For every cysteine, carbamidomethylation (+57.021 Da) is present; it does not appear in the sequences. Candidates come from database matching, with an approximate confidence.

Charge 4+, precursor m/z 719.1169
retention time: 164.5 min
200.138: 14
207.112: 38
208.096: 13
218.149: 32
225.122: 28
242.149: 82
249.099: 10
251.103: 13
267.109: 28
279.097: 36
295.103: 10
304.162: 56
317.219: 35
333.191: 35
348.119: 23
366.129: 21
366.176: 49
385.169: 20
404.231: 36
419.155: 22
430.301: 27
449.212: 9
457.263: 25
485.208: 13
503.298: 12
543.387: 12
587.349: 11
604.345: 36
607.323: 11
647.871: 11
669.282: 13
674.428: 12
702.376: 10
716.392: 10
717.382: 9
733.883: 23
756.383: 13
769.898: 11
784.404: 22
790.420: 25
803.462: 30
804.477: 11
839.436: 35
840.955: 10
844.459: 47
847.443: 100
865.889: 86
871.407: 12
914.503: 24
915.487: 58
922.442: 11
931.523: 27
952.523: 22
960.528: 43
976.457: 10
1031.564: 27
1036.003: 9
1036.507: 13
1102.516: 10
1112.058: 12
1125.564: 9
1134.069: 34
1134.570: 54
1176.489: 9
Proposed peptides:
  LQVEHPVTECITGLDLVQEMILVAK with a calcium ion in place of two protons (+37.947 Da) (unlocalised), fairly high, 90%
Protein match: Propionyl-CoA carboxylase alpha chain, mitochondrial (Pcca, Q91ZA3); Residues: 350-374
Assigned peaks: 200.14 = y2-H2O; 218.15 = y2; 225.12 = b2-NH3; 242.15 = b2; 304.16 = b5²⁺; 317.22 = y3; 366.18 = VEH internal; 430.30 = y4; 457.26 = y8-H2O²⁺; 543.39 = y5; 607.32 = b5; 674.43 = y6; 733.88 = y13²⁺; 784.40 = y14²⁺; 803.46 = y7; 840.96 = y15²⁺; 865.89 = b15²⁺; 914.50 = y8-NH3; 922.44 = b16²⁺; 931.52 = y8; 1036.00 = b18²⁺; 1036.51 = b18²⁺ isotope; 1125.56 = y20-NH3²⁺; 1134.07 = y20²⁺; 1134.57 = y20²⁺ isotope

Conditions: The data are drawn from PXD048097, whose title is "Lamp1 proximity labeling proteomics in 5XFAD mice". Organism(s): Mus musculus. Protein digestion was performed with trypsin. Precursors were fragmented using HCD; instrument: Q Exactive.